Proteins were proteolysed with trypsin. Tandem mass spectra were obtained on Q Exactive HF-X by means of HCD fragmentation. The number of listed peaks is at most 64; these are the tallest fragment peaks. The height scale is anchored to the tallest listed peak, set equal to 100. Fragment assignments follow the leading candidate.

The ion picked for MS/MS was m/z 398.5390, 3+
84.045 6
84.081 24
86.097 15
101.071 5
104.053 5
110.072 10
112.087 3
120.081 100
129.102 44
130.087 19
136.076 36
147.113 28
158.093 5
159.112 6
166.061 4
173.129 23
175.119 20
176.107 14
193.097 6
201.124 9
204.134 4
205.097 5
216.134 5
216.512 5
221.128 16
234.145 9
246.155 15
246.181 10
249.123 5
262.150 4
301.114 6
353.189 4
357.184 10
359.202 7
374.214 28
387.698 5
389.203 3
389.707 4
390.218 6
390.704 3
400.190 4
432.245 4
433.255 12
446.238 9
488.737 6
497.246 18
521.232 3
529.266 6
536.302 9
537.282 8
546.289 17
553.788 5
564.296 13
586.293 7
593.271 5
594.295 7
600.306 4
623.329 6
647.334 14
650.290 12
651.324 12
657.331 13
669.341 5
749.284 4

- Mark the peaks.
  84.045 Q-NH3 immonium, 86.097 L/I immonium, 101.071 Q immonium, 112.087 R-NH3 immonium, 136.076 Y immonium, 158.093 y1-NH3, 173.129 a2, 175.119 y1, 201.124 b2, 246.155 y2, 301.114 int(QDG), 357.184 y3-NH3, 374.214 y3, 400.190 int(RQD), 488.737 y8-NH3²⁺, 497.246 y8²⁺, 537.282 y4, 553.788 y9²⁺, 594.295 y5, 600.306 b5, 657.331 b6

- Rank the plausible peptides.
  SLRQDGYQAR (99%)
Probable co-eluting peptide: FGM(ox)SPSR [z=2] - 205.097 b2, 262.150 y2, 359.202 y3, 446.238 y4, 593.271 y5, 650.290 y6